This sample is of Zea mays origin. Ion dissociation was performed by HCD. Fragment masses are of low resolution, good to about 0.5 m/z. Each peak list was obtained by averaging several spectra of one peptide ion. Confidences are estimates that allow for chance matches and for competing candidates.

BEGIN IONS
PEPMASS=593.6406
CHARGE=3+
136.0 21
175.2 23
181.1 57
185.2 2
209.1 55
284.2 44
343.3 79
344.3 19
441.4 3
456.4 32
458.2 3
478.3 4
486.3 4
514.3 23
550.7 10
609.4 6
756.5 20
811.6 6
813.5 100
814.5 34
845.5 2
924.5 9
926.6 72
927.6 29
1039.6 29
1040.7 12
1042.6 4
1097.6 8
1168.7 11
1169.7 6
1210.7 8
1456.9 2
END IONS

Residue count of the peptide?
It has 16 residues.

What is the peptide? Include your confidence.
#1 EPPADTEILGYHIPAR [99%]

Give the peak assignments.
Imm-Y (136.0); y1 (175.2); b2-H2O (209.1); y3 (343.3); y4 (456.4); y13^3 (486.3); y15^3 (550.7); y6 (756.5); y7 (813.5); y7 iso1 (814.5); y8 (926.6); y8 iso1 (927.6); y9 (1039.6); y9 iso1 (1040.7); y10 (1168.7); y10 iso1 (1169.7)

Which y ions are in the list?
y1, y3, y4, y6, y7, y8, y9, y10, y13 and y15.

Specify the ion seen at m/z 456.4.
m/z 456.4, ion y4, the last 4 residues (IPAR), charge 1+.